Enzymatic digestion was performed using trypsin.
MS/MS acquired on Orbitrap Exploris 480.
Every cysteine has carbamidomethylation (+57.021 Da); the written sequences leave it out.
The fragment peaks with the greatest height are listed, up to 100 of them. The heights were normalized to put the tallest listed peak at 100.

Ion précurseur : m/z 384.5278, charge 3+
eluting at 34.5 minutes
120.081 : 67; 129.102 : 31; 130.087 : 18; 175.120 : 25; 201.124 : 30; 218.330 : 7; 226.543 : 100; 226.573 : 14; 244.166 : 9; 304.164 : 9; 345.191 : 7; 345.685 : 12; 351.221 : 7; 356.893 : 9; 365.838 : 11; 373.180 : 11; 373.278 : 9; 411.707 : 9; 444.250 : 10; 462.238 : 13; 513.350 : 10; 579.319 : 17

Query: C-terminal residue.
Residue: arginine (R).

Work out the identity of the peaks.
120.08 [imm. F] | 201.12 [a2] | 175.12 [y1] | 579.32 [y4] | 462.24 [y7^2] | 345.69 [y5-NH3^2] | 304.16 [y2] | 411.71 [y6^2] | 345.19 [y5-H2O^2]

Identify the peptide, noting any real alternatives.
1) DLTDQFKER (prob. 99%)

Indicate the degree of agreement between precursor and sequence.
Referenced to the computed m/z of 384.5279, the error is -0.2 ppm.

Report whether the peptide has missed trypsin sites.
The missed-cleavage count is 1, with no cut after K7.